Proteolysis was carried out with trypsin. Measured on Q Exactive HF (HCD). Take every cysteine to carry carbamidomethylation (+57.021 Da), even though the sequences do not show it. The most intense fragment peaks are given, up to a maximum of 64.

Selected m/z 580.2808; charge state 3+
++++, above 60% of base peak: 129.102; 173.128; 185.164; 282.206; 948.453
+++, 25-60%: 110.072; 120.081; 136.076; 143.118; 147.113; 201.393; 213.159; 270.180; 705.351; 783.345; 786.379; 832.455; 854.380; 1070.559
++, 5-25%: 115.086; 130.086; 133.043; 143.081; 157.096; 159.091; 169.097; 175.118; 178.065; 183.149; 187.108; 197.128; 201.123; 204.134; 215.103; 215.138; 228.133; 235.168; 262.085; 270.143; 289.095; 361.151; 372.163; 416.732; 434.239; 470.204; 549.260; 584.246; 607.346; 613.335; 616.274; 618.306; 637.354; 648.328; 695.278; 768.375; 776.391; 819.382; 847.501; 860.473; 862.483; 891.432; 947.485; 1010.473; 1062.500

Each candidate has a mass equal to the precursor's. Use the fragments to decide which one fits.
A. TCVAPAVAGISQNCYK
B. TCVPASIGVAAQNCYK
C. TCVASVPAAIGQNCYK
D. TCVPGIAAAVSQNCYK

Best fit: B
Match counts for b and y ions: 6 for A, 11 for B, 7 for C and 6 for D.

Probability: 0.99
What each peak is: 147.11 is y1, 470.20 is y3, 584.25 is y4, 783.35 is y6, 854.38 is y7, 1010.47 is y9, 819.38 is y15 2+, 262.09 is b2, 361.15 is b3, 616.27 is b6, 786.38 is b8, 129.10 is y1-H2O, 130.09 is y1-NH3, 695.28 is y5-NH3, 768.38 is b8-H2O, 228.13 is int(GVA), 270.18 is int(IGV), 133.04 is imm(C(cam)), 136.08 is imm(Y)